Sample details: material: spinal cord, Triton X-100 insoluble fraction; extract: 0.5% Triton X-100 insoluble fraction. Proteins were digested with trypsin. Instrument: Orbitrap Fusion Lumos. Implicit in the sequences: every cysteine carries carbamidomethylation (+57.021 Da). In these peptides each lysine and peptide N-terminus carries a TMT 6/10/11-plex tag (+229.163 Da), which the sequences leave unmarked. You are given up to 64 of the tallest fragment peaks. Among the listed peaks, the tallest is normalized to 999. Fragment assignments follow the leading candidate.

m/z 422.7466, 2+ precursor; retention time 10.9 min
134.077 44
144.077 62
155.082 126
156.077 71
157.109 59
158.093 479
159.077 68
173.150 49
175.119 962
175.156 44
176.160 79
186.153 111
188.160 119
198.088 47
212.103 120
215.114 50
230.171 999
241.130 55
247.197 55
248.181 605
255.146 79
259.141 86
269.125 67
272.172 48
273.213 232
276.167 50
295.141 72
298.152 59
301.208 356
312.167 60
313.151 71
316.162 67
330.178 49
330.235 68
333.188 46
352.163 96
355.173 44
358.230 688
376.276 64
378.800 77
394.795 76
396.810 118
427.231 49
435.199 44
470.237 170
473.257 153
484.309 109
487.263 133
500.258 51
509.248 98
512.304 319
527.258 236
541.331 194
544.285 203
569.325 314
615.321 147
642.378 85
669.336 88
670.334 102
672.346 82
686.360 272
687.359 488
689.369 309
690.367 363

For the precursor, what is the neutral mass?
By the relation M = (m/z − 1.00728) × 2, M is 843.479 Da.

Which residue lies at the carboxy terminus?
R = arginine.

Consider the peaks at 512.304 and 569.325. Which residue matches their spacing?
They sit 57.021 apart, and that matches glycine (G) (residue mass 57.021).

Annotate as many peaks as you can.
| m/z | ion |
|---|---|
| 175.119 | y1 |
| 276.167 | y2 |
| 333.188 | y3 |
| 487.263 | y5 |
| 544.285 | y6 |
| 301.208 | b1 |
| 358.230 | b2 |
| 512.304 | b4 |
| 569.325 | b5 |
| 157.109 | y1-H2O |
| 158.093 | y1-NH3 |
| 259.141 | y2-NH3 |
| 316.162 | y3-NH3 |
| 470.237 | y5-NH3 |
| 527.258 | y6-NH3 |
| 273.213 | a1 |
| 330.235 | a2 |
| 484.309 | a4 |
| 541.331 | a5 |
| 155.082 | internal-GP |
| 159.077 | internal-GT |
| 212.103 | internal-GPG |
| 269.125 | internal-GPGG |
| 313.151 | internal-PGGT |
| 230.171 | intact tag |

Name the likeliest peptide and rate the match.
AGPGGTR
Certainty: very high, 99%
Also possible: nothing close

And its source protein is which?
Neurofilament heavy polypeptide (Nefh, P19246), residues 32 to 38.